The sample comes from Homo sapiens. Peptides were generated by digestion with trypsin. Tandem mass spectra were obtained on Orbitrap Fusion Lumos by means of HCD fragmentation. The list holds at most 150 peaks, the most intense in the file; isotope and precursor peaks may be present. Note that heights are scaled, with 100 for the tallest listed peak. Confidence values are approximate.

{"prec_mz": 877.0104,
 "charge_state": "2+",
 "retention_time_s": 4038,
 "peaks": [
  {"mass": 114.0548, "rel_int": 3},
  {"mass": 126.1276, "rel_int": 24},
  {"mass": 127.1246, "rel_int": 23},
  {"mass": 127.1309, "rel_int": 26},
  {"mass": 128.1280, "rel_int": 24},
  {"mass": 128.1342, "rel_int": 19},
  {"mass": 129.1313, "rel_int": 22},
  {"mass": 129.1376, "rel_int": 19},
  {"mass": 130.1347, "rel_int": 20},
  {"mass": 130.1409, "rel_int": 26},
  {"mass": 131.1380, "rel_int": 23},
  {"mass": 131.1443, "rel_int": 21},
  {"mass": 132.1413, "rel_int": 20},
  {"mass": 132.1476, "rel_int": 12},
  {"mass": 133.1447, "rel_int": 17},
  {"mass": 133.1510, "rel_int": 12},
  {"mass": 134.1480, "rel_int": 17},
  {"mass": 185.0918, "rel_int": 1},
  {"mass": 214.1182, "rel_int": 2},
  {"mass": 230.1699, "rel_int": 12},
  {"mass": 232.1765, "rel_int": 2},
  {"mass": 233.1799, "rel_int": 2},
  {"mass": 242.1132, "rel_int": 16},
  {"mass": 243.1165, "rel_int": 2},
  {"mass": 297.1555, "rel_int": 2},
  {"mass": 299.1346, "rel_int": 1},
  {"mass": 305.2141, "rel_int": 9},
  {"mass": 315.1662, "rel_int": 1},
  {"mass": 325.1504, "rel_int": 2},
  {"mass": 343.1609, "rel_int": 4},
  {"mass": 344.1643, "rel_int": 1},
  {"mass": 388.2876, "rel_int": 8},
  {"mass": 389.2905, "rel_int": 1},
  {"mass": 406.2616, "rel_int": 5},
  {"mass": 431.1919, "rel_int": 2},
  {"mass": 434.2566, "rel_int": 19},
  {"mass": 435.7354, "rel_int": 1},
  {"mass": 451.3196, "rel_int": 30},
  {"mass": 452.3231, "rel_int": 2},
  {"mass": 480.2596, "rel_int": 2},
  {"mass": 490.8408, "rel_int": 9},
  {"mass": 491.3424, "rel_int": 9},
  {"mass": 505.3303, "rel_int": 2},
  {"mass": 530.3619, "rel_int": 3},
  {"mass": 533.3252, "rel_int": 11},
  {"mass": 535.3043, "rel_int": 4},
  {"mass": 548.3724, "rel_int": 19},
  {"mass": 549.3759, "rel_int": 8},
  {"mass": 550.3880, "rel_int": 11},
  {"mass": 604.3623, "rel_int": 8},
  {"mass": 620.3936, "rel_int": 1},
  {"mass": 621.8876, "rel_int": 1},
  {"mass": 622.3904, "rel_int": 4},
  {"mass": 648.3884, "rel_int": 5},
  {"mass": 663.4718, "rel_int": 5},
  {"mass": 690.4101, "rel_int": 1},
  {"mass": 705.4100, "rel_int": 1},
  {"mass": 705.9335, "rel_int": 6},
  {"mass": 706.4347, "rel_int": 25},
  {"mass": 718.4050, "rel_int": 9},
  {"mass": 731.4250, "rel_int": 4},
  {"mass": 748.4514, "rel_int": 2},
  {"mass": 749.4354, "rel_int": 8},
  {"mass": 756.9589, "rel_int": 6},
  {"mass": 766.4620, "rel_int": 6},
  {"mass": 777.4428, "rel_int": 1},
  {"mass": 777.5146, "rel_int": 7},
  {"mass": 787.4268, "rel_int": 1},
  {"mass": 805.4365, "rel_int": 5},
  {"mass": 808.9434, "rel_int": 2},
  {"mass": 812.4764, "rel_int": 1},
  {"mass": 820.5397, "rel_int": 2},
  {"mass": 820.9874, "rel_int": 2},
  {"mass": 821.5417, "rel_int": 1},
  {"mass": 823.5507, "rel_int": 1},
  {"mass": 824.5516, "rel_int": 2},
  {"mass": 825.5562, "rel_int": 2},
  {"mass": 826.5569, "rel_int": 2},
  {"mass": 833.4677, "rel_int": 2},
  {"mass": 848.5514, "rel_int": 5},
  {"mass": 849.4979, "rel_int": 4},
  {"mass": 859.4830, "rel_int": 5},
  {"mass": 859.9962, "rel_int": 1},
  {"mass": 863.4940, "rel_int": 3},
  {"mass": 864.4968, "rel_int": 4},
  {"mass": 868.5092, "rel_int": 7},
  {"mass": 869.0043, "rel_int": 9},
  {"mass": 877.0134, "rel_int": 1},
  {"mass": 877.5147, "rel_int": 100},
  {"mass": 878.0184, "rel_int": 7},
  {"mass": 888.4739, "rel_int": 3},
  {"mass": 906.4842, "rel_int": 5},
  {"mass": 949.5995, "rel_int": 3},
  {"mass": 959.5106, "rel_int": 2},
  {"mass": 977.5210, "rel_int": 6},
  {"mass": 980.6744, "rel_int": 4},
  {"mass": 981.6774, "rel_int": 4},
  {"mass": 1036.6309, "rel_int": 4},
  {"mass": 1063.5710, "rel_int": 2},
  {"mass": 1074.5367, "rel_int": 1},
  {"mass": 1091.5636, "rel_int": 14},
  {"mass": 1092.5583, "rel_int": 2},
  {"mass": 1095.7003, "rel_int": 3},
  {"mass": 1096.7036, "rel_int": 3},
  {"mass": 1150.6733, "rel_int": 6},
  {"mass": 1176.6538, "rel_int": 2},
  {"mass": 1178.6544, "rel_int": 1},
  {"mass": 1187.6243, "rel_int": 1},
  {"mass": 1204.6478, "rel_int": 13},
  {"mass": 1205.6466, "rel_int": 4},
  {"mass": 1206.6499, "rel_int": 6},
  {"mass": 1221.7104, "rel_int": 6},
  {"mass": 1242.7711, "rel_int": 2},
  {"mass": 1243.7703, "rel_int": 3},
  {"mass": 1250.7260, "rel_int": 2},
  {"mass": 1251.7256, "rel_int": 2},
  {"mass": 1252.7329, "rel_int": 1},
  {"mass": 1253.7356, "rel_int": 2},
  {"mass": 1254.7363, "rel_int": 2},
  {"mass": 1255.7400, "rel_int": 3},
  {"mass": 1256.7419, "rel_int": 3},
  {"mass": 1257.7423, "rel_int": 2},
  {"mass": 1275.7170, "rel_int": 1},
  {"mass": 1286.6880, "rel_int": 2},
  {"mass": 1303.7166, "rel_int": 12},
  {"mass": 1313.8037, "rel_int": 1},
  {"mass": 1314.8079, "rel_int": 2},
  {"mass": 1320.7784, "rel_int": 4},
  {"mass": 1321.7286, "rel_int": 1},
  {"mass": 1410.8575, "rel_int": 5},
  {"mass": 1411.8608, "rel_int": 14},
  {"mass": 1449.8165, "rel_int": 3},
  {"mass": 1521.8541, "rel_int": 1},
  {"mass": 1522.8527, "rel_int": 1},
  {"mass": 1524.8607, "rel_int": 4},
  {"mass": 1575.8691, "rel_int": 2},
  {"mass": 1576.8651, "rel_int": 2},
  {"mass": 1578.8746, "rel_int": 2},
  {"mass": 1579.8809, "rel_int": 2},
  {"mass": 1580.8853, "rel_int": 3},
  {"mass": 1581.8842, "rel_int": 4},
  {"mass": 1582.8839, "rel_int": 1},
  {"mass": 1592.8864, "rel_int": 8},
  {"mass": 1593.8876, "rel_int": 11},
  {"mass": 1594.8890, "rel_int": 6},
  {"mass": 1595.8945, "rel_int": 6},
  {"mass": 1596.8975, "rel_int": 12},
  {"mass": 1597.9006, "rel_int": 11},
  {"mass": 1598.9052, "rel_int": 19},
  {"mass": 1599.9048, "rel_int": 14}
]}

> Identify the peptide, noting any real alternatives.
(ac)-AQTPAFDK(tmtpro)PK(tmtpro)
Conf.: 99%
Also possible: none

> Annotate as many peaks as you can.
y1 (451.3196), y2 (548.3724), y3 (980.6744), y4 (1095.7003), y5 (1242.7711), y5 2+ (621.8876), y6 (1313.8037), y7 (1410.8575), y7 2+ (705.9335), b1 (114.0548), b2 (242.1132), b3 (343.1609), y2-H2O (530.3619), b3-H2O (325.1504), a2 (214.1182), a3 (315.1662), parent 2+ (877.0134), cleaved tag (305.2141), reporter (126.1276), reporter (127.1246), reporter (127.1309), reporter (128.1280), reporter (128.1342), reporter (129.1313), reporter (129.1376), reporter (130.1347), reporter (130.1409), reporter (131.1380), reporter (131.1443), reporter (132.1413), reporter (132.1476), reporter (133.1447), reporter (133.1510), reporter (134.1480), b2 iso1 (243.1165), b3 iso1 (344.1643), y1 iso1 (452.3231), y2 iso1 (549.3759), y3 iso1 (981.6774), y4 iso1 (1096.7036), y6 iso1 (1314.8079)
Probably mixed in: (tmtpro)-EVANSTANLVK(tmtpro) [z=2] - b2 (533.3252), y2 (550.3880), b3 (604.3623), y3 (663.4718), b4 (718.4050), y4 (777.5146), b5 (805.4365), y5 (848.5514), b6 (906.4842), y6 (949.5995), b7 (977.5210), y7 (1036.6309), b8 (1091.5636), y8 (1150.6733), b9 (1204.6478), y9 (1221.7104), b10 (1303.7166), y10 (1320.7784)